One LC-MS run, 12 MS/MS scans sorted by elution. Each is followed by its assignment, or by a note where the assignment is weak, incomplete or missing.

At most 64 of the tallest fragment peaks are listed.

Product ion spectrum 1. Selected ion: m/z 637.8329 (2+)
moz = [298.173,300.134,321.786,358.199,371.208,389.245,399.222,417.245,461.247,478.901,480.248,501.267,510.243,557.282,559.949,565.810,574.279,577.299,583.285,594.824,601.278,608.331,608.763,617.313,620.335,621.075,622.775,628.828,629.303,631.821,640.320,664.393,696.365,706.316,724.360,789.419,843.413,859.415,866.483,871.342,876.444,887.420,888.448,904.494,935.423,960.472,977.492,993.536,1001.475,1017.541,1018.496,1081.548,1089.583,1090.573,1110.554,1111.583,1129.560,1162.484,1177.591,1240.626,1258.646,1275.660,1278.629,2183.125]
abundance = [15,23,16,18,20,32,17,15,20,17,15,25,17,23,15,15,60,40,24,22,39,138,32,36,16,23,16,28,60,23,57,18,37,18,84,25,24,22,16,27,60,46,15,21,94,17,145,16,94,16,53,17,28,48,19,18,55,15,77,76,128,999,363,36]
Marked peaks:
- 789.42: y(7)+
- 876.44: y(8)+ +S
- 977.49: y(9)+ +T
- 1090.57: y(10)+ +L
- 1177.59: y(11)+ +S
- 298.17: b(3)+ +PSL
- 399.22: b(4)+ +T
- 601.28: b(6)+ +SD
- 859.42: y(8)-NH3+
- 960.47: y(9)-NH3+
- 480.25: y(9)-H2O++
- 696.37: b(7)-H2O+
- 1110.55: b(11)-H2O+
- 628.83: precursor-H2O++
Proposed peptide: PSLTSDLQAQSK
Confidence: 0.99
Other candidates: none

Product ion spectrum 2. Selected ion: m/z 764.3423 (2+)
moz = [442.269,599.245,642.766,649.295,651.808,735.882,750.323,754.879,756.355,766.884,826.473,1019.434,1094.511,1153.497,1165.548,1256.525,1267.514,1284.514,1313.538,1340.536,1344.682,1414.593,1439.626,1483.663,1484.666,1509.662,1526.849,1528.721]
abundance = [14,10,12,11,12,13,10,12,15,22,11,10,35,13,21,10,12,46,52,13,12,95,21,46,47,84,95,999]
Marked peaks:
- 442.27: y(4)+
- 1153.50: y(10)+
- 1313.54: y(11)+ +C[Carbamidomethyl]
- 1414.59: y(12)+ +T
- 1284.51: b(11)+
- 1256.53: a(11)+
Proposed peptide: ITC[Carbamidomethyl]TEEGWSPTPK with a sodium ion in place of a proton (+21.982 Da) (unlocalised)
Confidence: 0.40
Other candidates: none

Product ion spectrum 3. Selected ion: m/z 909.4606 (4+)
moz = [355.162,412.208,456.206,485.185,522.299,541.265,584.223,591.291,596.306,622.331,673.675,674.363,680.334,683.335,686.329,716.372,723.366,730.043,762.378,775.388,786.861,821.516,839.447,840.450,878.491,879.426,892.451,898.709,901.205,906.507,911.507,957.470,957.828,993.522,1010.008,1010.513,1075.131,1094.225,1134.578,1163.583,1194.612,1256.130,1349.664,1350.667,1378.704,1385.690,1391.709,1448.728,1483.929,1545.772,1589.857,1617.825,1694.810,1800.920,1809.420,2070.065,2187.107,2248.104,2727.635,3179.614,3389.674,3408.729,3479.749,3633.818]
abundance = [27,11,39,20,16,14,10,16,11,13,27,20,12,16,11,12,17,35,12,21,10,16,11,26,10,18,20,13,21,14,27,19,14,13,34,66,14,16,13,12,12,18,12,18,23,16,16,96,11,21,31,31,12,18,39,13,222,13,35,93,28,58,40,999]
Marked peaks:
- 1163.58: y(9)+
- 2070.07: y(18)+
- 762.38: y(20)+++ +SQ
- 1350.67: b(12)+
- 1391.71: b(25)++
- 3389.67: b(30)+
- 1134.58: y(20)-NH3++
Proposed peptide: NIRTM[Dioxidation]FIGGSQLSQKHVSSPLASYFLSFPYAR
Confidence: 0.30
Other candidates: none

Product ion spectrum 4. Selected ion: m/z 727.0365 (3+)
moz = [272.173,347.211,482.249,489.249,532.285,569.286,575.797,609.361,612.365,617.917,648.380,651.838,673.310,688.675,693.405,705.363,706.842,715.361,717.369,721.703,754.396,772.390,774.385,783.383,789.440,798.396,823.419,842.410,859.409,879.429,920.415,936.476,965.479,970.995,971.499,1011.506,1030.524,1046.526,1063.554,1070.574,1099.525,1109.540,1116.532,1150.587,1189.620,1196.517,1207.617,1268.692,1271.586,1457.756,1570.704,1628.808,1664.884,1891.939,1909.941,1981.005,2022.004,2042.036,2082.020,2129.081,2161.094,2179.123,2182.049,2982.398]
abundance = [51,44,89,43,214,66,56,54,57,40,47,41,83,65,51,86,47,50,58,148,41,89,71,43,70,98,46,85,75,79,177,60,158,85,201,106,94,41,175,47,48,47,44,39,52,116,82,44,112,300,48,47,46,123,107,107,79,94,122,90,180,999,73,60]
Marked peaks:
- 1070.57: y(10)+
- 1207.62: y(11)+ +H
- 1981.01: y(17)+
- 2082.02: y(18)+ +T
- 673.31: b(6)+
- 859.41: b(7)+ +W
- 1109.54: b(9)+ +LH
- 1189.62: y(11)-H2O+
- 651.84: y(12)-H2O++
Proposed peptide: PTM[Oxidation]VVEWLHDGKPLEAANR
Confidence: 0.40
Other candidates: none

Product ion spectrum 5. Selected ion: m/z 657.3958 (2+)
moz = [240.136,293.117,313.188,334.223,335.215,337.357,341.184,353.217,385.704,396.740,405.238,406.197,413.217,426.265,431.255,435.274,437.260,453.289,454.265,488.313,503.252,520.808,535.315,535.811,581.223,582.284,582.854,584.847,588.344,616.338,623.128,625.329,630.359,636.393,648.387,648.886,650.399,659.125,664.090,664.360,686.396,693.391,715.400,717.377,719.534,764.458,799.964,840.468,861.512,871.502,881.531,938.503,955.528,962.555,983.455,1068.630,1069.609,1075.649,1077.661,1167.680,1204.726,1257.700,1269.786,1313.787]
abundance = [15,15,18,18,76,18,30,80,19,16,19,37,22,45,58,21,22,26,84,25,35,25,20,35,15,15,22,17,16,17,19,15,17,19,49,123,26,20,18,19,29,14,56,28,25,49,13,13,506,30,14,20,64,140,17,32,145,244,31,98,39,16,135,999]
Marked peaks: no ion series assigned
Proposed peptide: unknown

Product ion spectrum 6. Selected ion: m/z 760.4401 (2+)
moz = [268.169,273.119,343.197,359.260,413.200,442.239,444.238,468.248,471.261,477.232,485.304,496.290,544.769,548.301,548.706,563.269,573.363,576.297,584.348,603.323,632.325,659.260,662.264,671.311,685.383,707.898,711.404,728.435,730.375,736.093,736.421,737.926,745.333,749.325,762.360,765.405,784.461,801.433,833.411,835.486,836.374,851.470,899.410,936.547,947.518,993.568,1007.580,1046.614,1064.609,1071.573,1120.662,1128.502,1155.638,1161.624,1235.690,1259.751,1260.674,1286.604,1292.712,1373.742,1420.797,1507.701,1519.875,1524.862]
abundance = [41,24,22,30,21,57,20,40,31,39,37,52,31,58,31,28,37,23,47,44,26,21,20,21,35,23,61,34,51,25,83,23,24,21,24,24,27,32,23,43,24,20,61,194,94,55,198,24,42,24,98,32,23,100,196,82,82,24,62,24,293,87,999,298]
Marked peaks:
- 359.26: y(3)+ +VLK
- 573.36: y(5)+ +VD
- 736.42: y(6)+ +Y
- 835.49: y(7)+ +V
- 936.55: y(8)+ +T
- 1007.58: y(9)+ +A
- 1120.66: y(10)+ +L
- 1235.69: y(11)+ +D
- 1420.80: y(12)+ +K[Carbamidomethyl]
- 584.35: b(5)+
- 685.38: b(6)+ +T
- 343.20: b(6)++
- 784.46: b(7)+ +V
- 947.52: b(8)+ +Y
- 1161.62: b(10)+ +VD
- 1260.67: b(11)+ +V
- 1373.74: b(12)+ +L
- 268.17: b(2)-NH3+
- 1519.88: precursor+
- 477.23: internal VYVD
Proposed peptide: VK[Carbamidomethyl]DLATVYVDVLK
Confidence: 0.50
Other candidates: [Carbamidomethyl]-VKDLATVYVDVLK - 0.15; VKD[Carbamidomethyl]LATVYVDVLK - 0.05

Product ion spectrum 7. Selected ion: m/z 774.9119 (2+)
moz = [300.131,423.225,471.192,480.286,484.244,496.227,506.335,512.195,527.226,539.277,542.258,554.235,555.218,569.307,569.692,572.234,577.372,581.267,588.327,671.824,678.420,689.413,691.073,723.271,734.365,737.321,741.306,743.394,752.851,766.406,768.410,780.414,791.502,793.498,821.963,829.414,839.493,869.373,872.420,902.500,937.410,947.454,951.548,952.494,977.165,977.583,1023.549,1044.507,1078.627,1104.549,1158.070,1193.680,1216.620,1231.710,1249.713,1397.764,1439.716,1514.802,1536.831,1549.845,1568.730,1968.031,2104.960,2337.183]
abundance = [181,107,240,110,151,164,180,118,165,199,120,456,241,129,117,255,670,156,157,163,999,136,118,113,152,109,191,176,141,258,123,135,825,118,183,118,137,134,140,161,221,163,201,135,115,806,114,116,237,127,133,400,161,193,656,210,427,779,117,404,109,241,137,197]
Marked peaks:
- 506.34: y(4)+
- 577.37: y(5)+ +A
- 678.42: y(6)+ +T
- 791.50: y(7)+ +L
- 977.58: y(8)+ +W
- 1078.63: y(9)+ +T
- 300.13: b(2)+ +[Carbamidomethyl]-NQ
- 471.19: b(4)+ +GN
- 480.29: y(8)-H2O++
- 588.33: y(10)-NH3++
- 554.24: b(5)-H2O+
- 555.22: b(5)-NH3+
- 766.41: precursor-NH3++
Proposed peptide: [Carbamidomethyl]-NQGNTWLTAFVLK
Confidence: 0.70
Other candidates: none

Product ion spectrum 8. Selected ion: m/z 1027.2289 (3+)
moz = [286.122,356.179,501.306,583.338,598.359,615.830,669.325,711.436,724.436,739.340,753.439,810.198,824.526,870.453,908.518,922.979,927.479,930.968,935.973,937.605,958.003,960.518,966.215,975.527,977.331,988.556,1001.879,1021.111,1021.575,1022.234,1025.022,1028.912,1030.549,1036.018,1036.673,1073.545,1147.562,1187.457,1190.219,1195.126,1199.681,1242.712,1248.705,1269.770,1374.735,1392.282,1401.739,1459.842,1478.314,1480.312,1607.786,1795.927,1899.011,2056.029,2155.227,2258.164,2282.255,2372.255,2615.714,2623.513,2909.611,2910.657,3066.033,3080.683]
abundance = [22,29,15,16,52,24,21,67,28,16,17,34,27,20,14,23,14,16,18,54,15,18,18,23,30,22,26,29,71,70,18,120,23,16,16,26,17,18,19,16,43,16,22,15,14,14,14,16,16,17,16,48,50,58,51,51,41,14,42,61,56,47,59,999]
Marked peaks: no ion series assigned
Proposed peptide: unassigned

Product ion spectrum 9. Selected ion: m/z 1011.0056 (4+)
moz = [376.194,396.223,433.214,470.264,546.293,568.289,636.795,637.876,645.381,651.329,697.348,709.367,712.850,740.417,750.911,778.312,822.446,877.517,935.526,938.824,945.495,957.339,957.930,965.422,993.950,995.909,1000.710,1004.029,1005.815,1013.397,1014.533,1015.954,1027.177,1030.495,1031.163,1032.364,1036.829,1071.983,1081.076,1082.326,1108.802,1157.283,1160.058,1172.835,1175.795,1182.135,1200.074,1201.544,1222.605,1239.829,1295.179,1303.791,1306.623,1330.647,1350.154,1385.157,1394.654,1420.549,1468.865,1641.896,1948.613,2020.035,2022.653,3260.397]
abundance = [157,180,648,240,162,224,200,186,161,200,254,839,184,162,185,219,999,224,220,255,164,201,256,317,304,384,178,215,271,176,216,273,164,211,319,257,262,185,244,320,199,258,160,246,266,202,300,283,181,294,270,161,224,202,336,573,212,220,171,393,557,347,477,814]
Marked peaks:
- 376.19: y(3)+ +SNR
- 433.21: y(4)+ +G
- 546.29: y(5)+ +L
- 709.37: y(6)+ +Y
- 822.45: y(7)+ +I
- 935.53: y(8)+ +L
- 1295.18: y(22)++
- 1071.98: b(18)++
- 1200.07: b(20)++ +QK
- 1222.61: b(32)+++
Proposed peptide: SSQSLLHSN[Deamidated]GYNYLDWYLQKPGQSPQLLIYLGSNR
Confidence: 0.60
Other candidates: SSQSLLHSNGYN[Deamidated]YLDWYLQKPGQSPQLLIYLGSNR - 0.15; SSQ[Deamidated]SLLHSNGYNYLDWYLQKPGQSPQLLIYLGSNR - 0.05

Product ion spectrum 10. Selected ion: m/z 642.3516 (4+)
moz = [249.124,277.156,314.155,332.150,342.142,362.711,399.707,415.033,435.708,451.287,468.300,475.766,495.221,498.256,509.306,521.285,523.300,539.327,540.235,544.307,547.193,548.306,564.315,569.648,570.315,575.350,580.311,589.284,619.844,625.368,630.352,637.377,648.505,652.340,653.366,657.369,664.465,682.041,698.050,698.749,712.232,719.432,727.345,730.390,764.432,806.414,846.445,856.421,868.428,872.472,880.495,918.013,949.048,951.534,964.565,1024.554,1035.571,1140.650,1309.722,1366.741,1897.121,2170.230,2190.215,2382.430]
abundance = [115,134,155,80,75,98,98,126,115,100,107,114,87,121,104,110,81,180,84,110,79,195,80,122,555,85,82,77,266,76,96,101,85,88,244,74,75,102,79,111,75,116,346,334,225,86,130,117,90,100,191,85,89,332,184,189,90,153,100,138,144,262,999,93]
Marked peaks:
- 468.30: y(4)+
- 539.33: y(5)+ +A
- 653.37: y(6)+ +N
- 362.71: y(7)++ +A
- 880.50: y(9)+ +GV
- 951.53: y(10)+ +A
- 575.35: y(12)++ +VV
- 856.42: b(7)+
- 872.47: b(16)++
Proposed peptide: [Carbamidomethyl]-EFTPPVQAAYQKVVAGVANALAHK
Confidence: 0.30
Other candidates: none

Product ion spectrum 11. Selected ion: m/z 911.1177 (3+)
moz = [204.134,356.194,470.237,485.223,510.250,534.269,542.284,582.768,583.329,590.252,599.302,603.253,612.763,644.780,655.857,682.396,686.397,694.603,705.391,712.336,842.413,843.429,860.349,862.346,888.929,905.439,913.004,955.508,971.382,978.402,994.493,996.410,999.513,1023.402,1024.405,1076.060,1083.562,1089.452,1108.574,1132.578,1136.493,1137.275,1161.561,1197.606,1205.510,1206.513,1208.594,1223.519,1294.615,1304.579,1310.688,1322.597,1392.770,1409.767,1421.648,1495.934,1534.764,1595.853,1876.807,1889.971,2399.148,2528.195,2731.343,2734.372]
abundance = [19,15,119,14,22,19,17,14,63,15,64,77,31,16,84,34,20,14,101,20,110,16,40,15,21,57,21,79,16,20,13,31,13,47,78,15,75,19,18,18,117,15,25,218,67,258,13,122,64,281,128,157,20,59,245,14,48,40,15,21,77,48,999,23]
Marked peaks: no ion series assigned
Proposed peptide: no confident match

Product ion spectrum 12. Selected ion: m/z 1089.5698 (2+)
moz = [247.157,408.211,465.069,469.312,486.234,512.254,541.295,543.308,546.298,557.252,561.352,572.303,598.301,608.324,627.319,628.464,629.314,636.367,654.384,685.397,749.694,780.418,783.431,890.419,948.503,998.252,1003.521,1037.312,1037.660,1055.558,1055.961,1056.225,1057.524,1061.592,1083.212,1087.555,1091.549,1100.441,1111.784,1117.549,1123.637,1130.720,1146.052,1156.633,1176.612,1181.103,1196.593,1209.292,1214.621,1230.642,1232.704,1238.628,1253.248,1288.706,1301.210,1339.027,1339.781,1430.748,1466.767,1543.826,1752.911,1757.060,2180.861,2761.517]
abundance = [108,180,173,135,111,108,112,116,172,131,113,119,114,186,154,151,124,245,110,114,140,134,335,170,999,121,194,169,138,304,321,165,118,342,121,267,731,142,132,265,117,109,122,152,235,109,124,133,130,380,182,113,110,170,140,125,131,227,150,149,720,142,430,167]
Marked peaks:
- 408.21: y(3)+ +LEF
- 608.32: y(5)+ +TV
- 948.50: y(9)+
- 1061.59: y(10)+ +L
- 1288.71: y(12)+ +LN
- 557.25: b(6)+
- 890.42: b(9)+ +SFV
- 1003.52: b(10)+ +L
- 1117.55: b(11)+ +N
- 1230.64: b(12)+ +L
- 1752.91: b(18)-H2O+
- 541.30: internal PSGVTV
Proposed peptide: VDDGVASFVLNLPSGVTVLEF
Confidence: 0.90
Other candidates: none

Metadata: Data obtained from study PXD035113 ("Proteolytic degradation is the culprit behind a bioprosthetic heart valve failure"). The sample material stems from Homo sapiens. Digestion: trypsin. The data come from maXis.